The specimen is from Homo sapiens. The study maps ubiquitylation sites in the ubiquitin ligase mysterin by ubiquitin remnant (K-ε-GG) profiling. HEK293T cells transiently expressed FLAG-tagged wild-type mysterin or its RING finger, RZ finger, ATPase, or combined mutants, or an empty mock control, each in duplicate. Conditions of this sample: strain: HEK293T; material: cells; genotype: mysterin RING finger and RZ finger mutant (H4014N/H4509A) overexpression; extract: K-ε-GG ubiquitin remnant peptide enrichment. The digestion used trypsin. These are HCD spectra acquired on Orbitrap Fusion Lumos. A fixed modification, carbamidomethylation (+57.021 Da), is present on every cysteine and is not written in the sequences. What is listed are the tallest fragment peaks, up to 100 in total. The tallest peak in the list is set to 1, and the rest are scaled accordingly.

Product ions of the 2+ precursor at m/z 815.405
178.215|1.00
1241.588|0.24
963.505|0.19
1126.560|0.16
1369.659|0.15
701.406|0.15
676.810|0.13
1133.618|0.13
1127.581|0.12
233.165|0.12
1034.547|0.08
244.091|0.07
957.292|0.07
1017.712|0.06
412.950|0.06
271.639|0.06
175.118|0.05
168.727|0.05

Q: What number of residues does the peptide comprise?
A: 12 amino acid residues.

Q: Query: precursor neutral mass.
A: Subtract 1.00728 from the m/z and multiply the result by 2: 1628.795 Da.

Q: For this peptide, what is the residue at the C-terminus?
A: Arginine, written R.

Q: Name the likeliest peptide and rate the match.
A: FLQDYFDGNLK[GG]R, almost certain

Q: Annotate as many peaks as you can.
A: 1241.588 = y9 | 963.505 = y7 | 1126.560 = y8 | 1369.659 = y10 | 701.406 = y5 | 676.810 = y10-NH3++ | 233.165 = a2 | 244.091 = internal-QD | 175.118 = y1

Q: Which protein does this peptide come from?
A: Protein disulfide-isomerase A3 (PDIA3, P30101), residues 352 to 363.

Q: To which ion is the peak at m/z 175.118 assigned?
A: m/z 175.118 is labelled y1, which refers to the last residue (R), charge 1+.